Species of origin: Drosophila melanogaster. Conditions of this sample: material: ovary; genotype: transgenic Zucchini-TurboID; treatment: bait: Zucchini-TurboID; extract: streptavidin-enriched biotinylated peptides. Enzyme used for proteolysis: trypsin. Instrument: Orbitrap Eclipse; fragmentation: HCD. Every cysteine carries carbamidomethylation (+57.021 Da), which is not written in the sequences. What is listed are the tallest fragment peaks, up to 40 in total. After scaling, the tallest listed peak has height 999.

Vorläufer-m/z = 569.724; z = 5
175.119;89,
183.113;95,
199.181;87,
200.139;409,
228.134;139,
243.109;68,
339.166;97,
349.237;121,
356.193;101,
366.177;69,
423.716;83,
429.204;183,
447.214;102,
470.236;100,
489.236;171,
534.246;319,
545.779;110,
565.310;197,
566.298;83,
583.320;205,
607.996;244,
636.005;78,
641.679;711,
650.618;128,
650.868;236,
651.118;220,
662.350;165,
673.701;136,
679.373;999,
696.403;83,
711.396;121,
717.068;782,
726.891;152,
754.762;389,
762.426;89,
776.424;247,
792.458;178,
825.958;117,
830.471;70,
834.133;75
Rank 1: NLQNLLILTAIKADRTRVMDYINR [90%]
PTMs: none
Monoisotopic mass: 2843.5804 Da
Intensity explained: 65%
Bond coverage: 11 of 23
Taxon: Drosophila melanogaster
Assignments:
175.119;89 "y1",
183.113;95 "?",
199.181;87 "?",
200.139;409 "a2",
228.134;139 "b2",
243.109;68 "internal QN",
339.166;97 "b3-NH3",
349.237;121 "?",
356.193;101 "b3",
366.177;69 "?",
423.716;83 "?",
429.204;183 "?",
447.214;102 "y7-NH3++",
470.236;100 "b4",
489.236;171 "?",
534.246;319 "?",
545.779;110 "?",
565.310;197 "y4",
566.298;83 "b5-NH3",
583.320;205 "b5",
607.996;244 "y15+++",
636.005;78 "?",
641.679;711 "y16+++",
650.618;128 "?",
650.868;236 "?",
651.118;220 "?",
662.350;165 "y10++",
673.701;136 "?",
679.373;999 "y17+++",
696.403;83 "b6",
711.396;121 "?",
717.068;782 "y18+++",
726.891;152 "?",
754.762;389 "y19+++",
762.426;89 "?",
776.424;247 "?",
792.458;178 "y20+++",
825.958;117 "?",
830.471;70 "y21+++",
834.133;75 "?"